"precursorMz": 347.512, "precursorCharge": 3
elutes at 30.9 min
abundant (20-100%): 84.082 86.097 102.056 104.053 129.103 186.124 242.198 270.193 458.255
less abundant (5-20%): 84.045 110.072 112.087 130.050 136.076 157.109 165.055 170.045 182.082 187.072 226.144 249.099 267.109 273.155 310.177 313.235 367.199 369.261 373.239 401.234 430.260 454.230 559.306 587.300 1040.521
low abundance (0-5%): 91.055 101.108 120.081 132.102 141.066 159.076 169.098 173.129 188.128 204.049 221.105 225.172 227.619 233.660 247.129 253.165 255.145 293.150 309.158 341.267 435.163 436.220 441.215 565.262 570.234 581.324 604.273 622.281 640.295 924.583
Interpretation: RIMGESGKY
Conf.: 99%
Modified residues: none; Calculated mass: 1039.5121 Da; Explained intensity: 67%; Bonds covered: 7 of 8; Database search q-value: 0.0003; Protein: Partitioning defective 3 homolog (PARD3, Q8TEW0); Taxon: Homo sapiens; Order taken from the database: R1-I2
Assigned peaks:
  182.082 y1
  310.177 y2
  367.199 y3
  454.230 y4
  227.619 y4^2
  640.295 y6
  270.193 b2
  401.234 b3
  458.255 b4
  587.300 b5
  293.150 y2-17
  436.220 y4-18
  565.262 y5-18
  622.281 y6-18
  253.165 b2-17
  242.198 a2
  373.239 a3
  430.260 a4
  559.306 a5
  1040.521 precursor
  159.076 int(GE-28)
  186.124 int(GK)
  187.072 int(GE)
  255.145 int(SGK-18)
  273.155 int(SGK)
  84.045 imm(E-18)
  84.082 imm(K-17)
  86.097 imm(L/I)
  101.108 imm(K)
  102.056 imm(E)
  104.053 imm(M)
  112.087 imm(R-17)
  136.076 imm(Y)

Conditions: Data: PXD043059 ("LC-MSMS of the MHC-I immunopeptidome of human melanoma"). Source organism: Homo sapiens. Sample conditions: extract: MHC class I immunoprecipitated peptides. Digestion protocol: none (no protease). MS/MS acquired on orbitrap.